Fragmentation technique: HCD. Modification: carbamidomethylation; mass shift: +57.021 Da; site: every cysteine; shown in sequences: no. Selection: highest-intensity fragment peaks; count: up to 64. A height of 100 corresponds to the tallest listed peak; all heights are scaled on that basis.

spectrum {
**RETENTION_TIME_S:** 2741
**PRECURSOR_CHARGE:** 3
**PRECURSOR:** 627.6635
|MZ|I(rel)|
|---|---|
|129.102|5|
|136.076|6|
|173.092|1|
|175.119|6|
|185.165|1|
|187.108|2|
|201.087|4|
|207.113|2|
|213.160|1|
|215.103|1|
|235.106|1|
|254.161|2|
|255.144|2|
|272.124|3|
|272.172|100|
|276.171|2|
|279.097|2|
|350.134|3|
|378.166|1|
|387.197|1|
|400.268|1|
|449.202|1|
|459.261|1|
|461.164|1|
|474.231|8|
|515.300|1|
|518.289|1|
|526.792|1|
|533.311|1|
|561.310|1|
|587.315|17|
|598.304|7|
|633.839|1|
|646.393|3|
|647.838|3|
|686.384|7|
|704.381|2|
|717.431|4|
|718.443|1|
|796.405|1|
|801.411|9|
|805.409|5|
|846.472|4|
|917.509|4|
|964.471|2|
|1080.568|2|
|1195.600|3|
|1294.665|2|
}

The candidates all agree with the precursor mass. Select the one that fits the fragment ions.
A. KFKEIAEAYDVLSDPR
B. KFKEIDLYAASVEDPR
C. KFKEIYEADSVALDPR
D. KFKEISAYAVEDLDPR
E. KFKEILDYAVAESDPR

A = KFKEIAEAYDVLSDPR. Matched b and y fragment ions: 22 for A, 8 for B, 7 for C, 8 for D and 9 for E.

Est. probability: 99%
Peak labels: 175.119: y1; 272.172: y2; 387.197: y3; 474.231: y4; 587.315: y5; 686.384: y6; 801.411: y7; 964.471: y8; 276.171: b2; 533.311: b4; 646.393: b5; 717.431: b6; 846.472: b7; 917.509: b8; 459.261: b8(2+); 1080.568: b9; 1195.600: b10; 598.304: b10(2+); 1294.665: b11; 647.838: b11(2+); 704.381: b12(2+); 805.409: b14(2+); 254.161: y2-H2O; 255.144: y2-NH3; 515.300: b4-H2O; 796.405: b14-H2O(2+); 173.092: internal-AE-CO; 185.165: internal-VL-CO; 187.108: internal-DV-CO; 201.087: internal-AE; 207.113: internal-AY-CO; 213.160: internal-VL; 215.103: internal-DV; 235.106: internal-AY; 272.124: internal-AEA; 279.097: internal-YD; 350.134: internal-AYD; 378.166: internal-YDV; 449.202: internal-AYDV; 136.076: imm(Y)